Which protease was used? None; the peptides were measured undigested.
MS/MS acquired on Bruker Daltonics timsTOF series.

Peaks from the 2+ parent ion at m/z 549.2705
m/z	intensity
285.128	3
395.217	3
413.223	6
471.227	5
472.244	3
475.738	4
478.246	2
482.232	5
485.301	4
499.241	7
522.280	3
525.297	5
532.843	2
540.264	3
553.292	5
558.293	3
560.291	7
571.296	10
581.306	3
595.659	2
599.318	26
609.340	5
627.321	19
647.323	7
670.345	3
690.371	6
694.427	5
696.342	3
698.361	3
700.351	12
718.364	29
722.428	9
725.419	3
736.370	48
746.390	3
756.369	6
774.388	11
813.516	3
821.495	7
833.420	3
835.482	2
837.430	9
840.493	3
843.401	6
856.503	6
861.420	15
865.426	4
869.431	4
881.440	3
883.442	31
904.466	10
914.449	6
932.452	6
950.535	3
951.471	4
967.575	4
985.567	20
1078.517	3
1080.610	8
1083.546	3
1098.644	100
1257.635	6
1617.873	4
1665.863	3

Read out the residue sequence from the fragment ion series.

The precursor ion (m/z 549.2705, charge 2+) has a neutral mass of 1096.526 Da.

From the C-terminus, the y series, with water plus one proton (19.018) as its origin:
y 471.227: +452.209 = a stretch that the mass alone does not identify
y 599.318: +128.091 = K
y 736.370: +137.052 = H
y 883.442: +147.072 = F
The last y ion falls 214.09 short of MH+, which corresponds to a mass that would fit D + V

b series | from N-terminus | start H+ (1.007):
b 627.321: +626.314 = a stretch that the mass alone does not identify
b 774.388: +147.067 = F
b 861.420: +87.032 = S
b 932.452: +71.032 = A
From: last b ion; to: whole peptide (MH+ - H2O); difference: 147.07 = F

Reading, N- to C-terminus: <gap 214.09>FHKFSAF (unresolved stretches are given as masses).

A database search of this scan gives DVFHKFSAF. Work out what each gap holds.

Gap 214.09 -> DV (214.095)
Peptide mass: 1096.534 Da (calculated).

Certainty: 0.99
Peak assignments: 285.128 -> int(FH) | 413.223 -> int(FHK) | 471.227 -> y4 | 540.264 -> p-H2O 2+ | 560.291 -> int(FHKF) | 581.306 -> y5-H2O | 599.318 -> y5 | 627.321 -> b5 | 718.364 -> y6-H2O | 736.370 -> y6 | 746.390 -> a6 | 756.369 -> b6-H2O | 774.388 -> b6 | 833.420 -> a7 | 843.401 -> b7-H2O | 861.420 -> b7 | 865.426 -> y7-H2O | 883.442 -> y7 | 904.466 -> a8 | 914.449 -> b8-H2O | 932.452 -> b8